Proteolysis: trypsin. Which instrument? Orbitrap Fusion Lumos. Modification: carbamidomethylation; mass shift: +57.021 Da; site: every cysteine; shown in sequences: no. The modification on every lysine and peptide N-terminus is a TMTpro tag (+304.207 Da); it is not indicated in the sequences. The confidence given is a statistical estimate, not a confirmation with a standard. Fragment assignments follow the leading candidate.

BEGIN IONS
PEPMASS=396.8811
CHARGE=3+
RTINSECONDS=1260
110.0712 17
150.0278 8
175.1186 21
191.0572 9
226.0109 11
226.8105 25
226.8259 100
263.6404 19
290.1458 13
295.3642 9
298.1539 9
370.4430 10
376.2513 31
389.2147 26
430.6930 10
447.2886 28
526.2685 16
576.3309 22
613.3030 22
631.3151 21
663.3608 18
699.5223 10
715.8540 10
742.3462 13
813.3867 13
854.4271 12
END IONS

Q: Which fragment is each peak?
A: imm. H = 110.0712, y_1+ = 175.1186, y_4++ = 263.6404, y_2+ = 290.1458, y_5-H2O++ = 298.1539, b_1+ = 376.2513, y_3+ = 389.2147, b_2+ = 447.2886, y_4+ = 526.2685, b_3+ = 576.3309, y_5+ = 613.3030, b_4+ = 663.3608, y_6+ = 742.3462, y_7+ = 813.3867

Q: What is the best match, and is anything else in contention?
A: AAESHVDR (99%)

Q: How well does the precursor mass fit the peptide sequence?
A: The error is -0.4 ppm, given a calculated m/z of 396.8813.

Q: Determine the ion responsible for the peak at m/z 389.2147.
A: For m/z 389.2147, the assignment is y_3+: the last 3 residues (VDR), charge 1+.